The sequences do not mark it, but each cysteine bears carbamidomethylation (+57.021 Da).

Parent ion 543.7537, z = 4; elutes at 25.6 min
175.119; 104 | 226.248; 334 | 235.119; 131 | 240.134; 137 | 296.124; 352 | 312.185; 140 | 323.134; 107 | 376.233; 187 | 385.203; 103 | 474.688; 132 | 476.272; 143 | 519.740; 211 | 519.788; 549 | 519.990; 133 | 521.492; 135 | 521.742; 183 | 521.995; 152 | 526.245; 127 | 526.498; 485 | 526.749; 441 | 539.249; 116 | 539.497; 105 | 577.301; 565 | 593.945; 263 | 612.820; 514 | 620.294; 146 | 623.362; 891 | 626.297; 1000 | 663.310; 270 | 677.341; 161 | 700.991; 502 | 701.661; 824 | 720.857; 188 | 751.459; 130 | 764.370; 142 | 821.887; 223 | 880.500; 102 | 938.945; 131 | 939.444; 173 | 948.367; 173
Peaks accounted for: 175.119 is y(1), 235.119 is int(PH), 296.124 is b(3), 312.185 is y(5)^2+, 323.134 is b(6)^2+, 376.233 is y(6)^2+, 385.203 is y(10)^3+, 474.688 is b(9)^2+, 476.272 is y(8)^2+, 519.788 is y(9)^2+, 526.498 is y(19)^4+, 526.749 is y(19)^4+ 13C, 539.249 is precursor-H2O^4+, 539.497 is precursor-NH3^4+, 577.301 is y(10)^2+, 593.945 is y(16)^3+, 612.820 is y(11)^2+, 623.362 is y(5), 626.297 is y(17)^3+, 677.341 is y(12)^2+, 701.661 is y(19)^3+, 720.857 is y(13)^2+, 751.459 is y(6), 764.370 is y(14)^2+, 821.887 is y(15)^2+, 880.500 is y(7), 938.945 is y(17)^2+, 939.444 is y(17)^2+ 13C, 948.367 is b(9)
First choice: S(-h2o)PEPHDSSEADSAEKPTHIR
Est. probability: 70%
Lower-ranked matches: SPE(-h2o)PHDSSEADSAEKPTHIR - 15%

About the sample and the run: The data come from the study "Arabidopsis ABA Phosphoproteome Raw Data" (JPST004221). Species of origin: Arabidopsis thaliana. The sample: strain: Col-0; genotype: wild type; material: root; treatment: abscisic acid (ABA); dose: 50 µM; time: 0 min; extract: phosphopeptide enrichment (HAMMOC). Digestion was done with trypsin. MS/MS on Q Exactive, fragmentation by HCD.